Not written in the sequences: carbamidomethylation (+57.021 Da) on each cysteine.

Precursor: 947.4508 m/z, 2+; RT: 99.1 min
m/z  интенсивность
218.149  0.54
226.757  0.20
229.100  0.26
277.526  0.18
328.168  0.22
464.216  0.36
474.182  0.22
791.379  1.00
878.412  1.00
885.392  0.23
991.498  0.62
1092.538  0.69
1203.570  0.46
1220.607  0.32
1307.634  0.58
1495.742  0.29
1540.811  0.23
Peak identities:
y2: 218.15
y4: 464.22
y7: 791.38
y8: 878.41
y9: 991.50
y10: 1092.54
y11: 1220.61
y12: 1307.63
b5: 474.18
y11-NH3: 1203.57
b9-H2O: 885.39
int(PM): 229.10
int(PMV): 328.17
Likeliest peptide: AASDELSQTISPMVMDAK
Assignment confidence: 0.99
Not ruled out: -
Molecular formula: C78H132N20O30S2; Monoisotopic mass: 1892.8860 Da; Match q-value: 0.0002; Organism: Sparus aurata; Measured neutral mass: 1892.887 Da

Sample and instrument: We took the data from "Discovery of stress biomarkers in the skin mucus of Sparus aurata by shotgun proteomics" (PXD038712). This one is from Sparus aurata. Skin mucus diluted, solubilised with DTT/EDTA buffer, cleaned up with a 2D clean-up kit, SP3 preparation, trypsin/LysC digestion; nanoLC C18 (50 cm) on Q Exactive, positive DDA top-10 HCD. Experimental condition: material: skin mucus; treatment: hypoxia. Enzyme used for proteolysis: trypsin. Instrument | Q Exactive.